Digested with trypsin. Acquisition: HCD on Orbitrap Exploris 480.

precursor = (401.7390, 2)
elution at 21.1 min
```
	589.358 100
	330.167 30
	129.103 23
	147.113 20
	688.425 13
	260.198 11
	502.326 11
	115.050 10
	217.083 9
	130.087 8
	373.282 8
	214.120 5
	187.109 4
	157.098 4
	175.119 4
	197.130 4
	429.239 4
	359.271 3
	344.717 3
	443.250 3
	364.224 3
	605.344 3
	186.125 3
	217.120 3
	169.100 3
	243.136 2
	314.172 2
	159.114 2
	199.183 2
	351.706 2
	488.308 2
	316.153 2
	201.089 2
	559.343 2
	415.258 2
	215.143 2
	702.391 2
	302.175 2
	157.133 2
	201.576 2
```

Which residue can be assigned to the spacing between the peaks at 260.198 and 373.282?
The gap comes to 113.084. The residue that fits is leucine or isoleucine (L/I), residue mass 113.084.

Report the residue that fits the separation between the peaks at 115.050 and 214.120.
The gap is 99.070, which matches valine (V), residue mass 99.068.

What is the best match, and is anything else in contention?
GGVSELIK
ID confidence: confident, 99%
Runners-up: n/a

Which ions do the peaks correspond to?
115.050 [b(2)], 129.103 [y(1)-H2O], 130.087 [y(1)-NH3], 147.113 [y(1)], 157.098 [GV internal], 159.114 [VS-CO internal], 169.100 [VS-H2O internal], 186.125 [a(3)], 187.109 [VS internal], 214.120 [b(3)], 217.083 [SE internal], 243.136 [EL internal], 260.198 [y(2)], 316.153 [VSE internal], 330.167 [SEL internal], 344.717 [y(6)^2], 364.224 [y(7)-H2O^2], 373.282 [y(3)], 443.250 [SELI internal], 502.326 [y(4)], 589.358 [y(5)], 688.425 [y(6)]

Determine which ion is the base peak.
m/z 589.358 = y(5); the last 5 residues (SELIK), charge 1+.

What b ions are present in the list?
b2 and b3.

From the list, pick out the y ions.
y1, y2, y3, y4, y5 and y6.